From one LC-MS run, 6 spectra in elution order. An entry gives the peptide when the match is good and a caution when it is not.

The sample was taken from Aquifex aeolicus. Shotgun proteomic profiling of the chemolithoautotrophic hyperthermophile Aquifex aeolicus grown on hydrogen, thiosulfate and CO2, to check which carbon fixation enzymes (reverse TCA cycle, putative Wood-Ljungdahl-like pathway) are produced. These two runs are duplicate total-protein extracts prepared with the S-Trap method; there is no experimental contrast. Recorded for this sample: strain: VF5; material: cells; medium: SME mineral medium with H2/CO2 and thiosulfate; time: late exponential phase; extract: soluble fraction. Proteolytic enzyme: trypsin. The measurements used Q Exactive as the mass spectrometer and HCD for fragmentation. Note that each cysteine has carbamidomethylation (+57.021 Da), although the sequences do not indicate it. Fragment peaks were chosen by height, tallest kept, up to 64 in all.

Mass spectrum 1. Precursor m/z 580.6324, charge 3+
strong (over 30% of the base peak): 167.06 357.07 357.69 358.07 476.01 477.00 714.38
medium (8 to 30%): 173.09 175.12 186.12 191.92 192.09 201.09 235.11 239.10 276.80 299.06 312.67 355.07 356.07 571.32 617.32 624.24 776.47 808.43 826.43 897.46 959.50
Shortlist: {"GKVVTDPEAEPGEGQVK": 0.90}
Explained intensity: 32%
Taxon: Aquifex aeolicus
Order taken from the database: G1-K2, V3-E8, G12-K17
Fragment assignments: 617.32 -> y6, 714.38 -> y7, 357.69 -> y7++, 186.12 -> b2, 826.43 -> b8, 897.46 -> b9

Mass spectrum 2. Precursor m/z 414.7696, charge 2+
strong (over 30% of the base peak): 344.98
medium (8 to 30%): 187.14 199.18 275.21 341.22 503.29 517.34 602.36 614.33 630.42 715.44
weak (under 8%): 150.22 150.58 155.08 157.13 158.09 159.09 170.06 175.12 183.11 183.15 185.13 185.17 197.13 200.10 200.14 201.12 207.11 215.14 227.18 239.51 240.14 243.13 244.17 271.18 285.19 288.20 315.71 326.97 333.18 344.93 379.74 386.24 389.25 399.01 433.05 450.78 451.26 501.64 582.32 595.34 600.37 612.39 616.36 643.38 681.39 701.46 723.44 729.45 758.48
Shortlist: {"LLVNTLR": 0.95}
Explained intensity: 20%
Taxon: Aquifex aeolicus
Order taken from the database: none
Fragment assignments: 175.12 -> y1, 288.20 -> y2, 389.25 -> y3, 503.29 -> y4, 602.36 -> y5, 715.44 -> y6, 227.18 -> b2, 158.09 -> y1-NH3, 271.18 -> y2-NH3, 199.18 -> a2

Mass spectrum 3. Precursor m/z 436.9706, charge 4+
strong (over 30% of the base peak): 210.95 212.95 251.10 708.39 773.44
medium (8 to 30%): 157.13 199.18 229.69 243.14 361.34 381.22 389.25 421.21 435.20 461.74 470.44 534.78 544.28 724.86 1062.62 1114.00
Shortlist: {"DYRIEFCHLHNIK": 0.75}
Fragment assignments: 381.22 -> y6++, 534.78 -> y8++, 435.20 -> b3, 251.10 -> a2

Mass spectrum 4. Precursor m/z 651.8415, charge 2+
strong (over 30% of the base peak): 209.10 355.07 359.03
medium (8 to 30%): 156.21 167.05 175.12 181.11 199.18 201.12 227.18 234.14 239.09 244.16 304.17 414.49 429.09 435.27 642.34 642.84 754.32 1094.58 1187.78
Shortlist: unknown

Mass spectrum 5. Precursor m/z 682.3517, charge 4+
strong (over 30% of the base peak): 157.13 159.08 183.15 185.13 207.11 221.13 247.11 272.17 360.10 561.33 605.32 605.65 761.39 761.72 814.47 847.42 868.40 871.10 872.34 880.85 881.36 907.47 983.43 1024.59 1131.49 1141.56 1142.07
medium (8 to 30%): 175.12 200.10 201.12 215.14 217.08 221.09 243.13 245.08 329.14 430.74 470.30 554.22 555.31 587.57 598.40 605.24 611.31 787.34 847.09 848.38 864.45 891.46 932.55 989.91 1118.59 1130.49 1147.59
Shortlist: no peptide assigned

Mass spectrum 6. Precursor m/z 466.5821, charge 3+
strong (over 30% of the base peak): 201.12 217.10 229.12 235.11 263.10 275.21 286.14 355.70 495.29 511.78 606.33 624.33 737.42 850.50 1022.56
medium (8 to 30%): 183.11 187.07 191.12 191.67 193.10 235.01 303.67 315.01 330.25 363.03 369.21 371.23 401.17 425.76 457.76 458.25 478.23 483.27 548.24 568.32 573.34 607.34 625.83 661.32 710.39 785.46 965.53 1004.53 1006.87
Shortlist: none found